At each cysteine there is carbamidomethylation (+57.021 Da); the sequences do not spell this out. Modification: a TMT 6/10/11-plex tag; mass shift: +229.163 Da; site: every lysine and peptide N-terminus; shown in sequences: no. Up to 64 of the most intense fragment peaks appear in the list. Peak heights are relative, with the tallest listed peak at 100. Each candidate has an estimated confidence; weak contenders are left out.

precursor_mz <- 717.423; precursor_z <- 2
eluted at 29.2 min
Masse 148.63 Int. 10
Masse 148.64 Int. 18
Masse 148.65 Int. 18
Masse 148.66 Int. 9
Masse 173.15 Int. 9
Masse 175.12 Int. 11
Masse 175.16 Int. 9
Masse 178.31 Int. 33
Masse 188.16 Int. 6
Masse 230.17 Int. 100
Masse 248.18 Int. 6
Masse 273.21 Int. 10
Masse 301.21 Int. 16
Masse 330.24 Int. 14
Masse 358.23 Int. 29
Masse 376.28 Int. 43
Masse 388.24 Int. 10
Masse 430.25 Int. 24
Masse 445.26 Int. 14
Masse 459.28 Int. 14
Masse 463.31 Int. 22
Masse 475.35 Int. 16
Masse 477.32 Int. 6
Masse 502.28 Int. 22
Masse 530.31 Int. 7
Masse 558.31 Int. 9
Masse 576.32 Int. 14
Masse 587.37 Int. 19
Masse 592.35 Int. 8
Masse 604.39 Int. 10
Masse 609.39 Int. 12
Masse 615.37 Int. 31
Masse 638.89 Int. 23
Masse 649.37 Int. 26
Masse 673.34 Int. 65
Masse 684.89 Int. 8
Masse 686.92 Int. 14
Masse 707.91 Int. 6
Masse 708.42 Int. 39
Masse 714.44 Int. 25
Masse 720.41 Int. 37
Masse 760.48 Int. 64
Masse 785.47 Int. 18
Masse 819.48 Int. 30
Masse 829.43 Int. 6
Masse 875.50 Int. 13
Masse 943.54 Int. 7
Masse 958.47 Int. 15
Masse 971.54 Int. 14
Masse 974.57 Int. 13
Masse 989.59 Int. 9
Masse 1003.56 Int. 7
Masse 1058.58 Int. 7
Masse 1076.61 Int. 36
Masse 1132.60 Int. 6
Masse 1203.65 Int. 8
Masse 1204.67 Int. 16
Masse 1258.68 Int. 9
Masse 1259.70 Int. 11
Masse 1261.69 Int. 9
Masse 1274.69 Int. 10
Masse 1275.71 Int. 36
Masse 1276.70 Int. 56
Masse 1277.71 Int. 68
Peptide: QSGIVAGESK [confident]
Molecular formula: C56[13C]8H110N14[15N]2O20
Bond coverage: 9 of 9
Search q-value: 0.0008
Precursor neutral mass: 1432.831 Da
Order not shown by the fragments: none
Explained peaks: intact tag at 230.17; a1 at 330.24; b1 at 358.23; y1 at 376.28; b2 at 445.26; y2 at 463.31; b3 at 502.28; a4 at 587.37; y3 at 592.35; b4 at 615.37; y4 at 649.37; parent-H2O 2+ at 708.42; b5 at 714.44; y5 at 720.41; b6 at 785.47; y6 at 819.48; a8 at 943.54; b8 at 971.54; y8 at 989.59; b9 at 1058.58; y9 at 1076.61

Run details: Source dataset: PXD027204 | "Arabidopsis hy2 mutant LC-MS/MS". Sample origin: Arabidopsis thaliana. The protein sample was treated with trypsin for digestion. MS instrument: Orbitrap Fusion Lumos | fragmentation: HCD.